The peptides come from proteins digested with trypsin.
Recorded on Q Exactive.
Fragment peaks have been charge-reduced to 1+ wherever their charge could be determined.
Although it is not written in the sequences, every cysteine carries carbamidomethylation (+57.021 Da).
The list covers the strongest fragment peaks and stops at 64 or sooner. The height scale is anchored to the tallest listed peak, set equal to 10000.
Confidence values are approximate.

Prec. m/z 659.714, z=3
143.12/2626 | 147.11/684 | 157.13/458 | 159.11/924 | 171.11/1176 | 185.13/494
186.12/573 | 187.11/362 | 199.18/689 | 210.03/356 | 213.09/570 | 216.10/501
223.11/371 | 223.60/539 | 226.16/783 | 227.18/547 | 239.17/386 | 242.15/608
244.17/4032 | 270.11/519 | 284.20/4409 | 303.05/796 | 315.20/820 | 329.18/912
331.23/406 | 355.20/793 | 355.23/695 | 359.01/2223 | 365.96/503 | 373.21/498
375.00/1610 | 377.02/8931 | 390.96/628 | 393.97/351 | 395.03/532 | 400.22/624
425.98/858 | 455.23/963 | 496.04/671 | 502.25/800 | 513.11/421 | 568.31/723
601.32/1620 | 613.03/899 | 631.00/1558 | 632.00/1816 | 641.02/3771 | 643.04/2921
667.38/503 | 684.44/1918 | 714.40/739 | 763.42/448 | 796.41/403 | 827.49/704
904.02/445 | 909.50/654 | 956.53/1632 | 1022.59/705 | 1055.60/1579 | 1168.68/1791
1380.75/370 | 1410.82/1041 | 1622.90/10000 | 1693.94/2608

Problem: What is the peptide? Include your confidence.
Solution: GLIAPDGGKLVELIVEEPK
Match probability: 99%

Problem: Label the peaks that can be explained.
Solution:
mz,ion
143.12,a2
147.11,y1
157.13,internal IA-CO
171.11,b2
185.13,internal IA
186.12,internal GK
187.11,y3++
199.18,internal LI-CO
213.09,internal PD
226.16,y2-H2O
227.18,internal LI
244.17,y2
270.11,internal PDG
284.20,b3
355.20,y3-H2O
355.23,b4
373.21,y3
455.23,internal PDGGK
502.25,y4
568.31,internal PDGGKL
601.32,y5
714.40,y6
763.42,y14++
827.49,y7
956.53,y8
1055.60,y9
1168.68,y10
1410.82,y13
1622.90,y15
1693.94,y16

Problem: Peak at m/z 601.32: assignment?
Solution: The ion y5 gives the peak at m/z 601.32; it corresponds to the last 5 residues (VEEPK), charge 1+.